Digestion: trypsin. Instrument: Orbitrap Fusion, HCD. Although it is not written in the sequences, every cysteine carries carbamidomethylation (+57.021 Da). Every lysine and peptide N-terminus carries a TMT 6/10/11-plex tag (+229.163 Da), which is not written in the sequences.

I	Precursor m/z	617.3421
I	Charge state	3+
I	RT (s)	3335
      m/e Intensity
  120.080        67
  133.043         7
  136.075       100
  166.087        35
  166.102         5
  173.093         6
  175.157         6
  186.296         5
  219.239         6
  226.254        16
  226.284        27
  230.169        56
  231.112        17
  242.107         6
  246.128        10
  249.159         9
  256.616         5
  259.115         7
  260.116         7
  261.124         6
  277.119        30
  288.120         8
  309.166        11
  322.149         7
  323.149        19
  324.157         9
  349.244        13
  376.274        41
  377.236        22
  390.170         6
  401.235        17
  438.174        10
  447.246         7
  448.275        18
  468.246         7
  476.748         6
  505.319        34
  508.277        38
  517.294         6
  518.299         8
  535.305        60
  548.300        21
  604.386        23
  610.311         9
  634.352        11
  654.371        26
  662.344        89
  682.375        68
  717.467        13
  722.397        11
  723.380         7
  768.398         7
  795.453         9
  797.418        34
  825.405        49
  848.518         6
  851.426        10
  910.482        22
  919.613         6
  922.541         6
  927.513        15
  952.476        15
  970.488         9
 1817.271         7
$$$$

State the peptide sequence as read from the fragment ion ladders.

The precursor at m/z 617.3421 with charge 3+ has a neutral mass of 1849.004 Da.

Beginning at water plus a proton (19.018), read the y ions from the C-terminus:
y1 376.274: +357.256 = K(+229.16)
y2 505.319: +129.045 = E
y3 604.386: +99.067 = V
y4 717.467: +113.081 = L/I
Remainder from the last y ion to MH+: 1132.54 = a gap, not read here

b series, N-terminal residue first, counted from a proton (1.007):
b1 377.236: +376.229 = F with the terminal +229.16
b2 508.277: +131.041 = M
b4 768.398: +260.121 = a gap that may be L/I + M(+15.99), or P + Y (this step gives no order)
b6 970.488: +202.090 = a gap that may be A + M, or T + T (this step gives no order)

Between the cleavages of b 970.488 and y 717.467, by the precursor mass: 163.06 = Y

Result: FM<gap 260.121><gap 202.090>YLVEK, incomplete where a mass is shown. Each L may be isoleucine.

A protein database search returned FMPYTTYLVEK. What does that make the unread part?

- PY: calculated 260.116, observed 260.121
- TT: calculated 202.095, observed 202.090
Whole peptide: calculated 1849.010 Da, measured 1849.004.

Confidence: 0.99
Assignments: 376.274 y1 +K; 505.319 y2 +E; 604.386 y3 +V; 717.467 y4 +L; 377.236 b1 +F; 508.277 b2 +M; 768.398 b4 +PY; 970.488 b6 +TT; 851.426 b5-H2O; 952.476 b6-H2O; 349.244 a1; 120.080 immonium F; 136.075 immonium Y; 230.169 cleaved tag